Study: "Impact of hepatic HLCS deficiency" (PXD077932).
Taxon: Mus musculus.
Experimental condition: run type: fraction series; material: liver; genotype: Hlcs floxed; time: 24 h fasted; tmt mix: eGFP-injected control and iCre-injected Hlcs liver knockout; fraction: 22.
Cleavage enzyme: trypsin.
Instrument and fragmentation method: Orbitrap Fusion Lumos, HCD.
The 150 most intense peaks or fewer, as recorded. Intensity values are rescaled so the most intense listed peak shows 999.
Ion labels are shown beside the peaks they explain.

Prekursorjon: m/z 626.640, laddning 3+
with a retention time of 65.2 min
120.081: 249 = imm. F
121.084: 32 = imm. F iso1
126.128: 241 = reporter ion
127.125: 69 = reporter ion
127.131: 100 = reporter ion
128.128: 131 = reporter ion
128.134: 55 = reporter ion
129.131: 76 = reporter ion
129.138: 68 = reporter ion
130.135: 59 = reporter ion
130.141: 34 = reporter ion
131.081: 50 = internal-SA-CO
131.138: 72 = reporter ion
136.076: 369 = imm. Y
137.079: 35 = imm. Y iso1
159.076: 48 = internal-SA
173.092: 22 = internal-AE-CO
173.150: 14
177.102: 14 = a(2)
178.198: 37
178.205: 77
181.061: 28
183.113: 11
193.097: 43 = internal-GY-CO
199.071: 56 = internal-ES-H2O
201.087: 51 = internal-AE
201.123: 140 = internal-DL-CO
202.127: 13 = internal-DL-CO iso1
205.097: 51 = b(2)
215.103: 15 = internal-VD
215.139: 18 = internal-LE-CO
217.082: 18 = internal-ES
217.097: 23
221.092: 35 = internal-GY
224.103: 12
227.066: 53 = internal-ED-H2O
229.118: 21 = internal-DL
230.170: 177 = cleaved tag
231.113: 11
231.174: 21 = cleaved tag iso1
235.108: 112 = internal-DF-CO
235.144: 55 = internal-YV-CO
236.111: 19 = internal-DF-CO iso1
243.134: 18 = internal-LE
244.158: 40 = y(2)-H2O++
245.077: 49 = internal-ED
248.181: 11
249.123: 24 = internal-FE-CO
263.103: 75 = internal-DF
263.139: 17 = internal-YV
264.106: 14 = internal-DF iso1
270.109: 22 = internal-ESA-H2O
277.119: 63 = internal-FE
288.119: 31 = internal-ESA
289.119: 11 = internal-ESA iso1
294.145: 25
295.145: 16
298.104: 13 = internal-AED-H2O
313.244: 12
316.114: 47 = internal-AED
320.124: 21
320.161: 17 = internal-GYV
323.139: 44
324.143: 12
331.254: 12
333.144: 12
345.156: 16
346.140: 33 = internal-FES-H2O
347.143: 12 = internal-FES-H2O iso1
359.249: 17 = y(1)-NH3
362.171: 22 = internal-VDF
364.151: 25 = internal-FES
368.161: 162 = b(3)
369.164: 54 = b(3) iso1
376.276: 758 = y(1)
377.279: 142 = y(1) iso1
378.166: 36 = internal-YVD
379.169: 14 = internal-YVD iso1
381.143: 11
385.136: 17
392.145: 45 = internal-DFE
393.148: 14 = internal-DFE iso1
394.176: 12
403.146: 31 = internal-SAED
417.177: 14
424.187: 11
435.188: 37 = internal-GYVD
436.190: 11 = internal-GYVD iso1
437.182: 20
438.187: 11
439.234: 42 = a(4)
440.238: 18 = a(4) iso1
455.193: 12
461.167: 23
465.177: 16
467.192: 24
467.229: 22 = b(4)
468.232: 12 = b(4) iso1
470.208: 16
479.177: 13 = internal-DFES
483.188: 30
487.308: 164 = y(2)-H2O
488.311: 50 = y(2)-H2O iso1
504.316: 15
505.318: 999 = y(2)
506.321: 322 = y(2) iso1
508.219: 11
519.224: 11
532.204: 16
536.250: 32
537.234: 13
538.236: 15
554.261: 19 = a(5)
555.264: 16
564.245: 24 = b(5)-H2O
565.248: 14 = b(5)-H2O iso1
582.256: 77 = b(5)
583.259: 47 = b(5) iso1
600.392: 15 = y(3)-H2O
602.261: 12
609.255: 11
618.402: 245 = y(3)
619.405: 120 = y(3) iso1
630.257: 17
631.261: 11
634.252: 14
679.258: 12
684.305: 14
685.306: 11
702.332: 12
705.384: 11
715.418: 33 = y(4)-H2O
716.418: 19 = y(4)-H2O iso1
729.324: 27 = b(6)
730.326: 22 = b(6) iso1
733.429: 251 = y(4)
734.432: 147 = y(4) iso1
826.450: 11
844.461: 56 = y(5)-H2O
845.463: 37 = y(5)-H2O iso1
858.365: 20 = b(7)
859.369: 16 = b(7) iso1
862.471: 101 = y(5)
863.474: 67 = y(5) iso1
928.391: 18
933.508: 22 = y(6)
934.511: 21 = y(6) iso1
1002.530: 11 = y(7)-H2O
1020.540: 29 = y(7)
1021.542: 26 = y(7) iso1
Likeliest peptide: FGYVDFESAEDLEK(tmt), 99%
Molecular formula: C83[13C]4H125N16[15N]O29
Calculated monoisotopic mass: 1876.8934 Da
Share of listed intensity explained: 89%
Bonds covered: 12 of 13
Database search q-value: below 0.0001
From protein: Nucleolin (Ncl, P09405)
Location: 351-364
Species: Mus musculus
Observed mass: 1876.898 Da
Order taken from the database: F1-G2